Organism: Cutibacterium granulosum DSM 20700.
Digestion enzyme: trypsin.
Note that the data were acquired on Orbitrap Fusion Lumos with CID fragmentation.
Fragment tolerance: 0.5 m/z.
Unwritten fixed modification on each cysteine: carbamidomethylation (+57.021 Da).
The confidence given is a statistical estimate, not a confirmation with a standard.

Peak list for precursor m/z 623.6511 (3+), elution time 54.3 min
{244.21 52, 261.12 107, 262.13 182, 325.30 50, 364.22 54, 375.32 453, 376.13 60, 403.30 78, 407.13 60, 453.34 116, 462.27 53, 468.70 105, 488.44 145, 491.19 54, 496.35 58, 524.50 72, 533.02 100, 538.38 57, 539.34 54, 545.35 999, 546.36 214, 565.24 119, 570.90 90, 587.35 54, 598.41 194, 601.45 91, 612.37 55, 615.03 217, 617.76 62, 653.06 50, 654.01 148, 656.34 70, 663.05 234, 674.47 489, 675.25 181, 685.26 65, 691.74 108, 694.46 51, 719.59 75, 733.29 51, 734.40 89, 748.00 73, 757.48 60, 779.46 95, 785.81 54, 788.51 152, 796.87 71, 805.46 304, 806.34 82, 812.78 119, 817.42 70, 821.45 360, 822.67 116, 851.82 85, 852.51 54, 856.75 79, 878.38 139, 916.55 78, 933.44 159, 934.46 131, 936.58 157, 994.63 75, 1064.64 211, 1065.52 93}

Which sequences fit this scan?
INAEHPGTIMMEGLLSR
Confidence: very high

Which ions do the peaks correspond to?
y5 at 545.35; y6 at 674.47; y3 at 375.32; y15++ at 821.45; y7 at 805.46; b12++ at 663.05; y5 isotope at 546.36; b10 at 1064.64; b11++ at 598.41; y2 at 262.13; b9 at 933.44; y8 at 936.58; y7-NH3 at 788.51; b12-H2O++ at 654.01; y4 at 488.44; y16++ at 878.38; b5 at 565.24; b13++ at 691.74; y8++ at 468.70; b10++ at 533.02; b10 isotope at 1065.52; y7 isotope at 806.34; b9-NH3 at 916.55; y7++ at 403.30; b7 at 719.59; b14++ at 748.00; y6-H2O at 656.34; y3 isotope at 376.13; y2-H2O at 244.21; y12++ at 653.06

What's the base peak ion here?
The ion y5 accounts for m/z 545.35: the last 5 residues (GLLSR), charge 1+.

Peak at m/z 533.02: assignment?
Ion: b10++. m/z: 533.02. Corresponds to the first 10 residues (INAEHPGTIM), charge 2+.

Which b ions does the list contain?
b5, b7, b9, b10, b11, b12, b13 and b14.